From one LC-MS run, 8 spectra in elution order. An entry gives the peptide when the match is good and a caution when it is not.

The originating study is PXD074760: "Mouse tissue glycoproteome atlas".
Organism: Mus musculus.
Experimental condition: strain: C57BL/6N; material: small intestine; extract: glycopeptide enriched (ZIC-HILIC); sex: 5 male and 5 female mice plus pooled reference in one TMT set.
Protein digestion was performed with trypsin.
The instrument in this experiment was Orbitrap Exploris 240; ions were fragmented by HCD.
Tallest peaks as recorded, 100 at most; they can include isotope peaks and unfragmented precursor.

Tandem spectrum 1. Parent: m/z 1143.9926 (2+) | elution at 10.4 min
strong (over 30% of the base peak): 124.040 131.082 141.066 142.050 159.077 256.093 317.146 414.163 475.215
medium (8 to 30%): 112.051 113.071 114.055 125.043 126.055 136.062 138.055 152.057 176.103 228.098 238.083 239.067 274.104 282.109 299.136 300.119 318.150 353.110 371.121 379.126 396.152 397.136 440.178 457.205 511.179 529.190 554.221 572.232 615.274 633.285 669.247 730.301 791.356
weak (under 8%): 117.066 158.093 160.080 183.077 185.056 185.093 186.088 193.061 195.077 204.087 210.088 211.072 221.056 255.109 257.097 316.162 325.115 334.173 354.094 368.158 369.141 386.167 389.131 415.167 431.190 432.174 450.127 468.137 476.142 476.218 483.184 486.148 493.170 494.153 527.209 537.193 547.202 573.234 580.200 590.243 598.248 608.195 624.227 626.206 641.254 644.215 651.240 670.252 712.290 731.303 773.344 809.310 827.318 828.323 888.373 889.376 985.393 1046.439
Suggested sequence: unknown
Observed mass: 2285.971 Da

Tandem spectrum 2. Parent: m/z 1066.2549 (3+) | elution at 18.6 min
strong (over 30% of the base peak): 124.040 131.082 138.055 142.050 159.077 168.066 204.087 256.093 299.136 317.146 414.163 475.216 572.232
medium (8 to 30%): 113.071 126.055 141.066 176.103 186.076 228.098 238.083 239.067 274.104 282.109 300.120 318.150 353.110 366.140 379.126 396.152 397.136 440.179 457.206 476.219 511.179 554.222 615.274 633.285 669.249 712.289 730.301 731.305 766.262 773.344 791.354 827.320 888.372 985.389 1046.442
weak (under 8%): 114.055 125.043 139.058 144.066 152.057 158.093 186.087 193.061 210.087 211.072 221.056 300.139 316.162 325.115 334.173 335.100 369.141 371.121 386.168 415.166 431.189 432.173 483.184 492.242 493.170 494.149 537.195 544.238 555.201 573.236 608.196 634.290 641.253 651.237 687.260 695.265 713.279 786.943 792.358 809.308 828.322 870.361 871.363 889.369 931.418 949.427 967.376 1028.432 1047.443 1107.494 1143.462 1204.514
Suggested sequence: not identified
Observed mass: 3195.743 Da

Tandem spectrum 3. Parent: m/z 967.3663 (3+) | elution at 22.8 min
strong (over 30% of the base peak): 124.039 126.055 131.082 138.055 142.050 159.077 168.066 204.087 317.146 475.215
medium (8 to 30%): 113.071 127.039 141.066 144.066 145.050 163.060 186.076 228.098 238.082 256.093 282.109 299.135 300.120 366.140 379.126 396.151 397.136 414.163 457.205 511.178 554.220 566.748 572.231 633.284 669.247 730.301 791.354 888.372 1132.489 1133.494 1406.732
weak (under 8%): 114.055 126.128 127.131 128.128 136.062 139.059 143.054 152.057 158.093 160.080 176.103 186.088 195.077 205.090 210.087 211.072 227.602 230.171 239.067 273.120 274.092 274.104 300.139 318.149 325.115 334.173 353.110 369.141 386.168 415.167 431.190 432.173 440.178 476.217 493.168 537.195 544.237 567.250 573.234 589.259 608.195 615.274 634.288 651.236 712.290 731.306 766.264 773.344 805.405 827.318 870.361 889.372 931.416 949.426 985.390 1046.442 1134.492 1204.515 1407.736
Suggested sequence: no peptide assigned
Observed mass: 2899.077 Da

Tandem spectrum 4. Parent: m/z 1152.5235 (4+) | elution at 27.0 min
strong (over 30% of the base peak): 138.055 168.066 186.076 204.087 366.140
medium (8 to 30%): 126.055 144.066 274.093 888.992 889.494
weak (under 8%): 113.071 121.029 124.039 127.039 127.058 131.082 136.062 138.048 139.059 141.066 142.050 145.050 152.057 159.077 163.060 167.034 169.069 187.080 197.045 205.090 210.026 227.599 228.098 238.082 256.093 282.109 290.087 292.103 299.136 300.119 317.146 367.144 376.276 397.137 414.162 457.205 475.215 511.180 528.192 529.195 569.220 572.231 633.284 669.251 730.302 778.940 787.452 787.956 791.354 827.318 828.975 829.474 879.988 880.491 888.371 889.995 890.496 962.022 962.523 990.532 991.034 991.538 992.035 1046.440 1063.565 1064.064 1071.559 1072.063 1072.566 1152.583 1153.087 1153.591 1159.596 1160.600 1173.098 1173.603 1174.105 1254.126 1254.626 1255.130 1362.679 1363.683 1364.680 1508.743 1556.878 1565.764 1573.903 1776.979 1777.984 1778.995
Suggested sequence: unassigned
Observed mass: 4606.065 Da

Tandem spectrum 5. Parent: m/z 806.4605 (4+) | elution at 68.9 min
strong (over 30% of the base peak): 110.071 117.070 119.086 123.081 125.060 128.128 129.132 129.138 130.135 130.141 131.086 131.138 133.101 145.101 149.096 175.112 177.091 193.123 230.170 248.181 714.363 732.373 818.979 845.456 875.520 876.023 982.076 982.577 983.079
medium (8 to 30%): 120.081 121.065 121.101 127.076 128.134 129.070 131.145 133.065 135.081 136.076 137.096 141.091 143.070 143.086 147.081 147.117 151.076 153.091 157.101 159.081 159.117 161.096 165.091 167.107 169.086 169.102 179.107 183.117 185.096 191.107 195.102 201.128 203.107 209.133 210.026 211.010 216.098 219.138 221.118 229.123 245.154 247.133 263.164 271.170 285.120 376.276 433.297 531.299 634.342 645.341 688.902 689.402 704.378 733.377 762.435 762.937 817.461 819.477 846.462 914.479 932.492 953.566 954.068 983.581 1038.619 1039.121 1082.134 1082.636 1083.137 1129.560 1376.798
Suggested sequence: [TMT6plex]-TQADVTSAGLSTFPEFPLELK[TMT6plex]RK[TMT6plex]
Chance of being right: 55%
Other contenders: none
Observed mass: 3221.813 Da
Peak annotations:
m/z 120.081: immonium F
m/z 128.128: reporter ion
m/z 128.134: reporter ion
m/z 129.132: reporter ion
m/z 129.138: reporter ion
m/z 130.135: reporter ion
m/z 130.141: reporter ion
m/z 131.138: reporter ion
m/z 131.145: reporter ion
m/z 230.170: intact tag
m/z 376.276: y1
m/z 645.341: b4
m/z 817.461: a6
m/z 845.456: b6
m/z 846.462: b6 isotope
m/z 914.479: b7-H2O
m/z 932.492: b7
m/z 1082.134: y14^2+
m/z 1082.636: y14^2+ isotope
m/z 1083.137: y14^2+ 2nd isotope

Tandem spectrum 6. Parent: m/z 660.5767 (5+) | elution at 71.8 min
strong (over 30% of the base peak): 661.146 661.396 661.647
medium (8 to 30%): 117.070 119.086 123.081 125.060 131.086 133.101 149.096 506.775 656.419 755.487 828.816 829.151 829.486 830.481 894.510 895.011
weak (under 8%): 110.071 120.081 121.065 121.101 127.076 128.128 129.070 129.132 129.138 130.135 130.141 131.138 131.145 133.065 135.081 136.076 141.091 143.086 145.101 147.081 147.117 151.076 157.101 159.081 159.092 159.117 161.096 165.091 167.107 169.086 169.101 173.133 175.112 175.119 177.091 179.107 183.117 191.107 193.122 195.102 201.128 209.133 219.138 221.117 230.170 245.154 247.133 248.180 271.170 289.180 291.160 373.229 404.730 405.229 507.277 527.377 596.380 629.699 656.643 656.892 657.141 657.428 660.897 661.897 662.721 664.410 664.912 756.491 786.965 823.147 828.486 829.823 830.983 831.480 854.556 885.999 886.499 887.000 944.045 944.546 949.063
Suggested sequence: unidentified
Observed mass: 3297.847 Da

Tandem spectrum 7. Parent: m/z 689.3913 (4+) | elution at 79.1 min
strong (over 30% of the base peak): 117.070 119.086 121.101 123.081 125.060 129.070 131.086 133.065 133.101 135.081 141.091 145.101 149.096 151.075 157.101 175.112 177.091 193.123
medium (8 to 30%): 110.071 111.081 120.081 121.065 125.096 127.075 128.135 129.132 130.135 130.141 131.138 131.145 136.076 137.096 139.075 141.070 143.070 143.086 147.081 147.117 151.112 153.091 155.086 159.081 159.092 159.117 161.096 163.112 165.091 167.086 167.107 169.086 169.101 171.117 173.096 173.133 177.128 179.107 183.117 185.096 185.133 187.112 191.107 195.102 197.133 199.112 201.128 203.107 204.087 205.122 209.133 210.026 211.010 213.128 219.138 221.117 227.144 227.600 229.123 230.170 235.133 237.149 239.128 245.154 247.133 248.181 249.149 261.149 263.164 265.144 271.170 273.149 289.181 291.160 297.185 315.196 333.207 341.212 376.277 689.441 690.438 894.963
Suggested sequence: no reliable match
Observed mass: 2753.536 Da

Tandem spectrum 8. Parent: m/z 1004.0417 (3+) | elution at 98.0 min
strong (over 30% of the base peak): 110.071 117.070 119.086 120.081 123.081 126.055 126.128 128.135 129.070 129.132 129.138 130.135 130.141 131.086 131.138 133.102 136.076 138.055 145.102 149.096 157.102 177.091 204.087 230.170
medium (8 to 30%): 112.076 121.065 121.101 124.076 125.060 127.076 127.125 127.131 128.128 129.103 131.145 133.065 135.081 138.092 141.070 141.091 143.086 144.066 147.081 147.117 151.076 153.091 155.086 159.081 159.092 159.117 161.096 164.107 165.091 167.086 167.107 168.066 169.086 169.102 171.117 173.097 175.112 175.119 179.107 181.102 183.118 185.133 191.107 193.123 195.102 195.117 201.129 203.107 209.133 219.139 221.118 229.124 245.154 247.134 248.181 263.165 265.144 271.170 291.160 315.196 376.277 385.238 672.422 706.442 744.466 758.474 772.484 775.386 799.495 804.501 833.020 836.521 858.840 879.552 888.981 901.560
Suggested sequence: unidentified
Observed mass: 3009.103 Da